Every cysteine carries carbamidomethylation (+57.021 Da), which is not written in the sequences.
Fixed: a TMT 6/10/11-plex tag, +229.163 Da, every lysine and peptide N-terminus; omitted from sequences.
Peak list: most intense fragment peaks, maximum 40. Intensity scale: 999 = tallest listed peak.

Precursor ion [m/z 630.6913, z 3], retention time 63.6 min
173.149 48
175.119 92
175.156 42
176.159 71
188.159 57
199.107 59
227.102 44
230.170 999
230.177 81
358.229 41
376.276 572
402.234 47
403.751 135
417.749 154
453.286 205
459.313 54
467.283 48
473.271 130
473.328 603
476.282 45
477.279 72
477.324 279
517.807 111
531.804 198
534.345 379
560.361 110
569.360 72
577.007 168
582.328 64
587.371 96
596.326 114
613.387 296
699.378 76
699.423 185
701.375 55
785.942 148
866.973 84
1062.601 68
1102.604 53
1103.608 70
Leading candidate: KSCVEEPEPK (0.99)
Chemical formula: C74[13C]12H143N16[15N]3O25S | Precursor mass error: -0.9 ppm | Bond coverage: 6 of 9 | From protein: Hepatoma-derived growth factor (HDGF, A0A0B8RSU5) | Protein positions: 106-115 | Organism: Sus scrofa | Neutral mass: 1889.052 Da
Fragment ions: 376.276 is y1, 473.328 is y2, 699.423 is y4, 417.749 is b3 2+, 467.283 is b4 2+, 1062.601 is b5, 531.804 is b5 2+, 596.326 is b6 2+, 230.170 is tag ion

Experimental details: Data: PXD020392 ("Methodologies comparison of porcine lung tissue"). Sample organism: Sus scrofa domesticus. The sample: material: lung tissue; tmt mix: control and hydrogen sulfide inhalation lung samples; fraction: fraction 4. Digestion enzyme: trypsin. For these measurements the instrument was Orbitrap Fusion Lumos and fragmentation was done by HCD.